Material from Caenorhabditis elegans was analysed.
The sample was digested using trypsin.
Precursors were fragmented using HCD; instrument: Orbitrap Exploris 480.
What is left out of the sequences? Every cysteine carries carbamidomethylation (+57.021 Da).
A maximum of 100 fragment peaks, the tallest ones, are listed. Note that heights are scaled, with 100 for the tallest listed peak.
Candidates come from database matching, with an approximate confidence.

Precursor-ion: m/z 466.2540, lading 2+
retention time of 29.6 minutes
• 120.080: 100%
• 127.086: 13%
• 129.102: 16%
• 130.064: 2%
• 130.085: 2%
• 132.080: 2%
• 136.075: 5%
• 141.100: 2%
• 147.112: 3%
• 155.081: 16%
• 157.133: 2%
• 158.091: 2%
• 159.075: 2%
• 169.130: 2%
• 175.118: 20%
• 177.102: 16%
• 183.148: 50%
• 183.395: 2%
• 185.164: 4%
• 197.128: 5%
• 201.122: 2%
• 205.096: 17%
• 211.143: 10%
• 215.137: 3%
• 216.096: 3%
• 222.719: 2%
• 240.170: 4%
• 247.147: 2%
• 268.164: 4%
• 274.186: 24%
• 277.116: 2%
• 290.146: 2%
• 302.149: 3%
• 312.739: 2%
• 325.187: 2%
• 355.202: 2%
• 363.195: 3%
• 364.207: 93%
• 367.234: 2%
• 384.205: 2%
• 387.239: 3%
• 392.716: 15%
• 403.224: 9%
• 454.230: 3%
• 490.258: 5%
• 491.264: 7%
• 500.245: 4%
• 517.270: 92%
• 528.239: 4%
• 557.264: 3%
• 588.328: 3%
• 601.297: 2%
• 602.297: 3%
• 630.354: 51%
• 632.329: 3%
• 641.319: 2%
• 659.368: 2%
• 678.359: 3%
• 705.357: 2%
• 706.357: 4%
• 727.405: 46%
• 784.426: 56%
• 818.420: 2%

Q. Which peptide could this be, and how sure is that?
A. FGPINEVR (very strong, 99%)

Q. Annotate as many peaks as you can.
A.
m/z 120.08: imm F
m/z 127.09: int GP-CO
m/z 155.08: int GP
m/z 158.09: y1-NH3
m/z 175.12: y1
m/z 177.10: a2
m/z 183.15: int PI-CO
m/z 205.10: b2
m/z 211.14: int PI
m/z 268.16: int GPI
m/z 274.19: y2
m/z 302.15: b3
m/z 325.19: int PIN
m/z 355.20: y6-H2O++
m/z 364.21: y6++
m/z 384.21: y7-NH3++
m/z 392.72: y7++
m/z 403.22: y3
m/z 454.23: int PINE
m/z 500.25: y4-NH3
m/z 517.27: y4
m/z 630.35: y5
m/z 727.41: y6
m/z 784.43: y7

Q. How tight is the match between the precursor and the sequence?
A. Calc. m/z 466.2534, error +1.2 ppm.

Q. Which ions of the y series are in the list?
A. y1, y2, y3, y4, y5, y6 and y7.

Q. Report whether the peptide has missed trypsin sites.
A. None present.

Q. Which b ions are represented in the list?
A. b2 and b3.